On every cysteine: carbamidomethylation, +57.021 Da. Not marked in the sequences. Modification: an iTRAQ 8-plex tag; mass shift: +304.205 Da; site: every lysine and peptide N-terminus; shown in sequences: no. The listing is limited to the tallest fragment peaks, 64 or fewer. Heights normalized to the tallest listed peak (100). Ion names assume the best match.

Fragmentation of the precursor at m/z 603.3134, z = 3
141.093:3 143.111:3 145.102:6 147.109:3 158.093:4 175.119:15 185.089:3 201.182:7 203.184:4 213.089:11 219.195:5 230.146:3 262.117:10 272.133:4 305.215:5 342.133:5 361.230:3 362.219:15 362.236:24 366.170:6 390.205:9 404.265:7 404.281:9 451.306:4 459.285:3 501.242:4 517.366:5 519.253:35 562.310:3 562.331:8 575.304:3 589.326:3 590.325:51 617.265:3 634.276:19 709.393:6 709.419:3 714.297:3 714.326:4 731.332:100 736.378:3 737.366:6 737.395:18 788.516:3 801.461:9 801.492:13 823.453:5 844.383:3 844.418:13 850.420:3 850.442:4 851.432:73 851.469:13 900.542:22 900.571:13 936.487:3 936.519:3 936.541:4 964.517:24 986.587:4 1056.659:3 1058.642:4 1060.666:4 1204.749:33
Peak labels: {"y1": 175.119, "y3": 390.205, "y4": 519.253, "y5": 634.276, "y6": 731.332, "y6(2+)": 366.170, "y7": 844.418, "b1": 362.236, "b2": 459.285, "b3": 590.325, "b4": 737.395, "b5": 851.432, "b6": 964.517, "y1-NH3": 158.093, "y2-NH3": 272.133, "y4-H2O": 501.242, "y5-NH3": 617.265, "y6-NH3": 714.297, "a3": 562.331, "internal FN": 262.117, "cleaved tag": 305.215}
Best match: GPMFNLLPDETNR, probability 0.99
Theoretical neutral mass: 1806.9241 Da
Neutral mass: 1806.918 Da

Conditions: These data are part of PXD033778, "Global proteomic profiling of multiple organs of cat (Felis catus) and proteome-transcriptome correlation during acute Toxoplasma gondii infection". Sample: Felis catus. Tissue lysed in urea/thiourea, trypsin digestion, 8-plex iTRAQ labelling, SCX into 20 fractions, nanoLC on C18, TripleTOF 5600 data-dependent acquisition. The protein sample was treated with trypsin for digestion. Acquisition instrument: TripleTOF 5600.